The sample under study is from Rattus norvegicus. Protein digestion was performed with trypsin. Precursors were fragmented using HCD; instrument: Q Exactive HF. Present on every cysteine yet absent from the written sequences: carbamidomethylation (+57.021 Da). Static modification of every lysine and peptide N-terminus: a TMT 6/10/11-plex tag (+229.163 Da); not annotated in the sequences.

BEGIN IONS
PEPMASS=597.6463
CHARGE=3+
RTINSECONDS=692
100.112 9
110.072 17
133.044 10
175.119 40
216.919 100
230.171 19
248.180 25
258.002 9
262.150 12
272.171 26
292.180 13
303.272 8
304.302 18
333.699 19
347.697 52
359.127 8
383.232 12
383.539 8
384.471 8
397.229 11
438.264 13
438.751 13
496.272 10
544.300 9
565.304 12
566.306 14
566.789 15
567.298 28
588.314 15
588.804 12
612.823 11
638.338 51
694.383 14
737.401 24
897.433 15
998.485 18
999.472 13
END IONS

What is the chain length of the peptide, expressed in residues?
15 amino acid residues.

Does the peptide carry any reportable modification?
No modifications to list.

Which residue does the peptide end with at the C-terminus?
Arginine [R].

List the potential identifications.
AHAGQVTCVAASPHR, 99%

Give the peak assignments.
110.072 (immonium H) | 133.044 (immonium C(cam)) | 175.119 (y1) | 230.171 (whole tag) | 347.697 (b5++) | 397.229 (b6++) | 438.264 (b2) | 438.751 (b7-H2O++) | 496.272 (y4) | 567.298 (y5) | 612.823 (b10++) | 638.338 (y6) | 694.383 (b5) | 737.401 (y7) | 897.433 (y8) | 998.485 (y9)